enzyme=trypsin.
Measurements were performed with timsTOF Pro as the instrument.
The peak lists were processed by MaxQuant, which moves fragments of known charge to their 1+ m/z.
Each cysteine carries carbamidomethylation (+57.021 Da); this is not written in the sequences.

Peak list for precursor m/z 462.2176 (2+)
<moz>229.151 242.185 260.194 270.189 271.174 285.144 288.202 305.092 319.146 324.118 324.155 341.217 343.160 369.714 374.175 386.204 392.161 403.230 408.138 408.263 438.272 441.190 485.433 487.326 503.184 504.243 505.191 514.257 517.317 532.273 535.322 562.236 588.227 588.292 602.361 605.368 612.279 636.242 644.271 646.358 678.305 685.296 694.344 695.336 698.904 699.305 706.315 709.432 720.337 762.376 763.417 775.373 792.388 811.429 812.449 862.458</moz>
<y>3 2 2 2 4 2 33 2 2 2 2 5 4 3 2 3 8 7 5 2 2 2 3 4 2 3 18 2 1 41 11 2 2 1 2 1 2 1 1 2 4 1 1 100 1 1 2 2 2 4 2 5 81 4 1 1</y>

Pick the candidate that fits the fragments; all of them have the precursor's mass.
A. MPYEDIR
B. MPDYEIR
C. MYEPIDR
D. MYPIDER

A. The matched b and y ions number 6 for A, 4 for B, 2 for C and 3 for D.

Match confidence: 99%
Peak identities: y5 695.336; y6 792.388; y4 532.273; y2 288.202; internal PYED 505.191; b3 392.161; y3 403.230; internal YED 408.138; y2-NH3 271.174; y5-NH3 678.305; y3-NH3 386.204; y4-H2O 514.257